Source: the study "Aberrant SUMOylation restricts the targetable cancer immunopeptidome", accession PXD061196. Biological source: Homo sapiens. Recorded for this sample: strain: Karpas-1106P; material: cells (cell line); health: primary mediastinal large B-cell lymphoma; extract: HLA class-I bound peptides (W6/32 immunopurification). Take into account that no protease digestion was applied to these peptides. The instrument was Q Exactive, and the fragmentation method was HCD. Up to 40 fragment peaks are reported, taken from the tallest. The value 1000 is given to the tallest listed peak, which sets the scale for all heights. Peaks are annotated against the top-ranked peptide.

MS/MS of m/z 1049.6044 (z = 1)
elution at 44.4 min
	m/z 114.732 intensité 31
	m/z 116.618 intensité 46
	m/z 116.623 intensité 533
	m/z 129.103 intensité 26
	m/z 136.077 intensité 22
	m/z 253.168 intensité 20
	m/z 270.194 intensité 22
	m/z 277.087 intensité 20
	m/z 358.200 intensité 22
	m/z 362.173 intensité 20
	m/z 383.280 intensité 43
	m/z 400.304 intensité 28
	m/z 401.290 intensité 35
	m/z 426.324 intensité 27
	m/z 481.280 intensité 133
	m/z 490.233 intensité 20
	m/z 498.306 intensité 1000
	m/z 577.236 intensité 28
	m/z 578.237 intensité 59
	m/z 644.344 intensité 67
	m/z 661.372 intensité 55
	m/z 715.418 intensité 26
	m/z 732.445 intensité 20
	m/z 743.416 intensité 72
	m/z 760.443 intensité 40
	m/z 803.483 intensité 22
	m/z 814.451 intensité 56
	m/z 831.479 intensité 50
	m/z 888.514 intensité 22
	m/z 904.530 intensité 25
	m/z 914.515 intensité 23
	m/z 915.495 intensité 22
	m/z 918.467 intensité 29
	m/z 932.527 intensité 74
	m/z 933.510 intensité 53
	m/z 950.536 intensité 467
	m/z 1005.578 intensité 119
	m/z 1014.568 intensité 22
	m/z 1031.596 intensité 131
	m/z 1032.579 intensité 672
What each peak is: 270.194 = b(2) +RL; 383.280 = b(3) +L; 498.306 = b(4) +D; 661.372 = b(5) +Y; 760.443 = b(6) +V; 831.479 = b(7) +A; 932.527 = b(8) +T; 481.280 = b(4)-17; 644.344 = b(5)-17; 743.416 = b(6)-17; 814.451 = b(7)-17; 914.515 = b(8)-18; 915.495 = b(8)-17; 732.445 = a(6); 803.483 = a(7); 904.530 = a(8); 1031.596 = prec-18; 1032.579 = prec-17; 136.077 = Y immonium
Call: RLLDYVATV
Chance of being right: 99%
Mods: none; Chemical formula: C48H80N12O14; Theoretical neutral mass: 1048.5917 Da; Matched intensity: 61%; Cleavages seen: 7 of 8; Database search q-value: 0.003; Protein: Dual E2 ubiquitin-conjugating enzyme/E3 ubiquitin-protein ligase BIRC6 (BIRC6, Q9NR09); Residues: 2177-2185